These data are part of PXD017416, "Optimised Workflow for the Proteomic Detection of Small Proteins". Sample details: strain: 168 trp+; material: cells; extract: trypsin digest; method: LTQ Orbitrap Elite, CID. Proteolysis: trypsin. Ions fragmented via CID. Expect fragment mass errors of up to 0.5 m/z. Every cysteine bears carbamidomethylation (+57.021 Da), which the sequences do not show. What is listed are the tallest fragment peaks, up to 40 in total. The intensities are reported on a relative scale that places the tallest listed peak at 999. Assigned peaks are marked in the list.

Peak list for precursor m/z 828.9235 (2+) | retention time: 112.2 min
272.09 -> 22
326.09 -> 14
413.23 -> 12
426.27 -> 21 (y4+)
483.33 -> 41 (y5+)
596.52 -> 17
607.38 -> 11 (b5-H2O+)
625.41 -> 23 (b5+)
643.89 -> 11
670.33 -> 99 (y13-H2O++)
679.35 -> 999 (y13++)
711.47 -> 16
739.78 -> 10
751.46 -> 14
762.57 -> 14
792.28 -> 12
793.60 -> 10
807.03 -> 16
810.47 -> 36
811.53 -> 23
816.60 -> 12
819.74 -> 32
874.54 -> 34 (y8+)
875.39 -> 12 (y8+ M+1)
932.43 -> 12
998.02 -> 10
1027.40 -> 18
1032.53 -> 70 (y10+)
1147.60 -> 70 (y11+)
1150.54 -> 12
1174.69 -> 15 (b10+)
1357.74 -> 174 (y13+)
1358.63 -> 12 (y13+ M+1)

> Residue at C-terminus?
It is arginine (R).

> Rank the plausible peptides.
WIPIDGTYDLGPGPR
Match confidence: secure, 99%

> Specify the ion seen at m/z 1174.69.
m/z 1174.69 is labelled b10+, which refers to the first 10 residues (WIPIDGTYDL), charge 1+.

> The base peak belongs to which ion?
The peak at m/z 679.35 is assigned to y13++, which represents the last 13 residues (PIDGTYDLGPGPR), charge 2+.